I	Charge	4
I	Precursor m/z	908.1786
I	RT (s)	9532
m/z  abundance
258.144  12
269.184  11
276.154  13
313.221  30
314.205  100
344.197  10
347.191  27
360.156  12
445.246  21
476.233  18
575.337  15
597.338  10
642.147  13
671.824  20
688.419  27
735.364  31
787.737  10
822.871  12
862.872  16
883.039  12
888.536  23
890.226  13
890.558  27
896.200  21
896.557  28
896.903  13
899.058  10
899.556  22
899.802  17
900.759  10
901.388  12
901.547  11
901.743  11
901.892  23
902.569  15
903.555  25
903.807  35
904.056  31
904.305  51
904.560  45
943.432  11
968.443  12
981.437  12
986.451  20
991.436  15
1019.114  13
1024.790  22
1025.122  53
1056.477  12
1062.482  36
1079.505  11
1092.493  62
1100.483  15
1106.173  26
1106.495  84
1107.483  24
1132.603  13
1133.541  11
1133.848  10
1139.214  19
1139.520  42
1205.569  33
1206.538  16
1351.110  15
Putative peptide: TLVMLDEQGEQLDRVEEGMNHINQDMKEAEK
P(correct): 0.99
Next best: none close
Precursor mass error: +1.3 ppm
Bond coverage: 15 of 30
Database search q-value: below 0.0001
Neutral mass: 3628.685 Da
Stretches of unproven order: T1-V3, G9-D13, R14-E17, G18-N20, N23-D25, M26-K27, E30-K31
Assigned peaks: y_2-H2O 258.14 | y_2 276.15 | b_3 314.21 | int LVM 344.20 | y_3 347.19 | int MLD 360.16 | b_4 445.25 | y_4 476.23 | y_11^2+ 671.82 | y_6 735.36 | y_14^2+ 822.87 | y_23^3+ 900.76 | y_24^3+ 943.43 | y_25^3+ 986.45 | y_26^3+ 1024.79 | y_26^3+ isotope 1025.12 | y_27^3+ 1062.48 | y_18^2+ 1079.51 | y_9 1092.49 | y_28^3+ 1106.17 | y_10 1205.57

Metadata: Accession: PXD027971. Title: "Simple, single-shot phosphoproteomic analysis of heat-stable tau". The study's record names Macaca mulatta and Rattus norvegicus. The sample: material: dorsolateral prefrontal cortex; time: 25.3 years of age; age group: aged; extract: heat-stable fraction, total lysate (unenriched). The enzyme used for digestion was trypsin. MS used: Q Exactive.